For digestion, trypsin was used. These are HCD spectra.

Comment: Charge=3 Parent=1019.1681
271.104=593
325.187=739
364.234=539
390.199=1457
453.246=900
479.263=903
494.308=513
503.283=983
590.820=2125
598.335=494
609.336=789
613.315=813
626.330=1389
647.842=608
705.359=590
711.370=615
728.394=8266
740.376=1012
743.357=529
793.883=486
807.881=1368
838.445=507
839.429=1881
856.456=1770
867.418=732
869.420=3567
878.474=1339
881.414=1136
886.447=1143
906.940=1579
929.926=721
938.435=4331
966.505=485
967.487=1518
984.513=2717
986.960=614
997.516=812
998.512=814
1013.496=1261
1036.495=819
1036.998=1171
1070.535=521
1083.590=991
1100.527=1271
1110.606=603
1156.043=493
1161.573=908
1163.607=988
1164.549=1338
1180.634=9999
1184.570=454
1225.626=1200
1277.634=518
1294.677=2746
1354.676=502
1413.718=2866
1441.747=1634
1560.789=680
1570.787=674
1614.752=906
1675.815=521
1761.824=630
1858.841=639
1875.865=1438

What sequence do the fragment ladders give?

The neutral mass of the precursor (m/z 1019.1681, 3+) is 3054.482 Da.

Series: y; read from: C-terminus; start: water plus a proton (19.018):
y 390.199: +371.181 = a gap, not read here
y 503.283: +113.084 = L/I
y 728.394: +225.111 = tentatively P + Q, order unknown
y 856.456: +128.062 = Q
y 984.513: +128.057 = Q
y 1083.590: +99.077 = V
y 1180.634: +97.044 = P
y 1294.677: +114.043 = N
y 1441.747: +147.070 = F
y 1570.787: +129.040 = E
Last y -> MH+ (whole peptide): 1484.70 = a gap, not read here

Reading the b ions from the N-terminus, with a proton (1.007) as the start:
b 494.308: +493.301 = a gap, not read here
b 609.336: +115.028 = D
b 740.376: +131.040 = M
b 869.420: +129.044 = E
b 997.516: +128.096 = K
b 1110.606: +113.090 = L/I
b 1225.626: +115.020 = D
b 1354.676: +129.050 = E
b 1614.752: +260.076 = tentatively E + M, order unknown
b 1761.824: +147.072 = F
b 1875.865: +114.041 = N

Joining the ladders at b 1354.676 and y 1570.787: 131.03 = M

Reading, N- to C-terminus: (493.301 Da)DMEKLDEMEFNPVQQ(225.111 Da)L(371.181 Da) (unresolved stretches are given as masses). L is written for L/I.

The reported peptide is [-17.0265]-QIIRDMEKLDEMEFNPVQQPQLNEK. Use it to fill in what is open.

The gap of 493.301 is [-17.0265]-QIIR, calculated 493.301.
The gap of 225.111 is PQ, calculated 225.111.
The gap of 371.181 is NEK, calculated 371.180.
Calculated mass 3054.479 Da; observed 3054.482 Da.

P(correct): 99%
Assigned peaks: 390.199: y3, 503.283: y4, 728.394: y6, 856.456: y7, 984.513: y8, 1083.590: y9, 1180.634: y10, 590.820: y10^2, 1294.677: y11, 647.842: y11^2, 1441.747: y12, 1570.787: y13, 494.308: b4, 609.336: b5, 740.376: b6, 869.420: b7, 997.516: b8, 1110.606: b9, 1225.626: b10, 613.315: b10^2, 1354.676: b11, 743.357: b12^2, 1614.752: b13, 807.881: b13^2, 1761.824: b14, 881.414: b14^2, 1875.865: b15, 938.435: b15^2, 986.960: b16^2, 1036.495: b17^2, 1100.527: b18^2, 1164.549: b19^2, 711.370: y6-NH3, 838.445: y7-H2O, 839.429: y7-NH3, 966.505: y8-H2O, 967.487: y8-NH3, 1163.607: y10-NH3, 906.940: y15-H2O^2, 1858.841: b15-NH3, 929.926: b15-NH3^2, 1156.043: b19-NH3^2, 1013.496: precursor-NH3^3, 325.187: internal-PVQ, 453.246: internal-PVQQ, 998.512: b8 iso1, 1036.998: b17^2 iso1